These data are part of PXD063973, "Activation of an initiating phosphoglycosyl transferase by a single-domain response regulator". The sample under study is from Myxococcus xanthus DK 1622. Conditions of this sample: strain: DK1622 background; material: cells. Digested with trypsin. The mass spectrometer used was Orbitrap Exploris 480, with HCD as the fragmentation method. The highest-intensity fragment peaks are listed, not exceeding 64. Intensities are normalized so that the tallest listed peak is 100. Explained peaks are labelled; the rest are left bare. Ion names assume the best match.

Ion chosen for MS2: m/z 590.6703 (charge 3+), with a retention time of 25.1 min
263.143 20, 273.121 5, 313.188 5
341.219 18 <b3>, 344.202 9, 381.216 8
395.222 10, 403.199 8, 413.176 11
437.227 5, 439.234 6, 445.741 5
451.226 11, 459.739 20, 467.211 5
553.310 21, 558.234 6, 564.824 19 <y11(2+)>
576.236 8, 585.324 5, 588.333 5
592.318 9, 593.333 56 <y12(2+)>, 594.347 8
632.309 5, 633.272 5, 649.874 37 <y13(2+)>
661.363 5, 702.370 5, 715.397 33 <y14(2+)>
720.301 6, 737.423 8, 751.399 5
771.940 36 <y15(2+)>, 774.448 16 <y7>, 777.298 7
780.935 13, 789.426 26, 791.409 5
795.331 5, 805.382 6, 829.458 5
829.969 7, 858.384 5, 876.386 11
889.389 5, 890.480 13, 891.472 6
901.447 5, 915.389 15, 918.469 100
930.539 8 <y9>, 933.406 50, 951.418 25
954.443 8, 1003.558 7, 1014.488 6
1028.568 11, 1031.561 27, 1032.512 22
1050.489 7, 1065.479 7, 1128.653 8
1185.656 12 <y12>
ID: NIIMIGPTGVGKTEIAR 75%; else NILMIGPTGVGKTEIAR 15%